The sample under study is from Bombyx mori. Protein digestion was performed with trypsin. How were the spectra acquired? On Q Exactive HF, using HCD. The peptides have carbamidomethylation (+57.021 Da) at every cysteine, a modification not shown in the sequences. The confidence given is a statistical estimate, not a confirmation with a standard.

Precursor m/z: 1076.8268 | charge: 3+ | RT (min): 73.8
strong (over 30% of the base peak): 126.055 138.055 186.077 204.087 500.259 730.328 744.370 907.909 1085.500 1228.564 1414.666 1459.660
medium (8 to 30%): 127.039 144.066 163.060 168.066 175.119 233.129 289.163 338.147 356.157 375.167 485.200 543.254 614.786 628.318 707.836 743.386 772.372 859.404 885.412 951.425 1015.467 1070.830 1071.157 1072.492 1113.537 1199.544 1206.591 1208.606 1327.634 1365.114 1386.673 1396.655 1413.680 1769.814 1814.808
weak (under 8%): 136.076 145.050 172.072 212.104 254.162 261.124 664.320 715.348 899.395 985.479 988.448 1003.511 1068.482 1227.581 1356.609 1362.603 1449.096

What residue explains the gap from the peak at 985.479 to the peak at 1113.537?
The step is 128.058; glutamine (Q) has residue mass 128.059 and matches it.

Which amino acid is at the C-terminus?
Residue: arginine (R).

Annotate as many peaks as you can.
* 175.119 = y1 +R
* 289.163 = y2 +N
* 500.259 = y4 +PN
* 628.318 = y5 +Q
* 715.348 = y6 +S
* 772.372 = y7 +G
* 859.404 = y8 +S
* 988.448 = y9 +E
* 1085.500 = y10 +P
* 543.254 = y10++
* 1199.544 = y11 +N
* 1362.603 = y12 +Y
* 1459.660 = y13 +P
* 730.328 = y13++
* 1814.808 = y18
* 907.909 = y18++
* 951.425 = y19++ +S
* 254.162 = b2 +RP
* 744.370 = b6
* 985.479 = b9 +PGS
* 1113.537 = b10 +Q
* 1228.564 = b11 +D
* 614.786 = b11++
* 1327.634 = b12 +V
* 664.320 = b12++
* 1414.666 = b13 +S
* 707.836 = b13++
* 1769.814 = b18
* 885.412 = b18++
* 1015.467 = b20++ +PY
* 1072.492 = b21++ +N
* 1365.114 = b27++
* 1068.482 = y10-NH3
* 899.395 = y18-NH3++
* 1396.655 = b13-H2O
* 1356.609 = b27-NH3++
* 1386.673 = a13
* 1070.830 = precursor-H2O+++
* 1071.157 = precursor-NH3+++
* 172.072 = internal GGG
* 212.104 = internal NP
* 233.129 = internal PY-CO
* 261.124 = internal PY
* 356.157 = internal PGGGS
* 375.167 = internal PYN
* 485.200 = internal PGSQD
* 136.076 = immonium Y

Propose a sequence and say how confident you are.
RPPYTQ(+0.98)PGSQDVSPGGGSPYNPESGSQPNNR (90%)